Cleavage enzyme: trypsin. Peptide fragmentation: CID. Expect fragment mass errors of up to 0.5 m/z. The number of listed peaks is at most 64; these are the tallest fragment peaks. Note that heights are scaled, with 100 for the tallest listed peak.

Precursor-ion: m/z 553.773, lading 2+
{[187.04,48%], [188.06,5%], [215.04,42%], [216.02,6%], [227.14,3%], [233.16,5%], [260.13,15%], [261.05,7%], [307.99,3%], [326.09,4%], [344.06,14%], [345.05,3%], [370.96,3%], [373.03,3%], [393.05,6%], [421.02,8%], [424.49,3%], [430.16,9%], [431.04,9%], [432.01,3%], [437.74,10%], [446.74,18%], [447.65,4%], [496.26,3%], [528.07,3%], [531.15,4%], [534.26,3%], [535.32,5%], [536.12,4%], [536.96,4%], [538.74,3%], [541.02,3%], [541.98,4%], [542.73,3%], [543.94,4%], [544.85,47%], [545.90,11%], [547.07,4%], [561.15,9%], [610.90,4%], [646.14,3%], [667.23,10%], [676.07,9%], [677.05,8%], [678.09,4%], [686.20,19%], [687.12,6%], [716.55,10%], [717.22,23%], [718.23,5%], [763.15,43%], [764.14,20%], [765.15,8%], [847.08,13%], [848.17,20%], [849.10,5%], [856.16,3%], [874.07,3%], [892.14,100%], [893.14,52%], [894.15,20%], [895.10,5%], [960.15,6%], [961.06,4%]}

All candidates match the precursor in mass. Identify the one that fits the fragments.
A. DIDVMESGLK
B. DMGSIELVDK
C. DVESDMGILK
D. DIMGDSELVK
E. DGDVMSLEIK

It's C: DVESDMGILK. Matched b and y ions stand at 6 for A, 4 for B, 16 for C, 2 for D and 5 for E.

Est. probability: 99%
Labelled peaks: 892.14: y8+, 893.14: y8+ iso1, 187.04: a2+, 544.85: prec-H2O++, 763.15: y7+, 215.04: b2+, 764.14: y7+ iso1, 446.74: y8++, 260.13: y2+, 344.06: b3+, 847.08: b8+, 437.74: y8-H2O++, 430.16: y4+, 561.15: y5+, 676.07: y6+, 960.15: b9+, 326.09: b3-H2O+, 961.06: b9+ iso1, 373.03: y3+, 528.07: b5-H2O+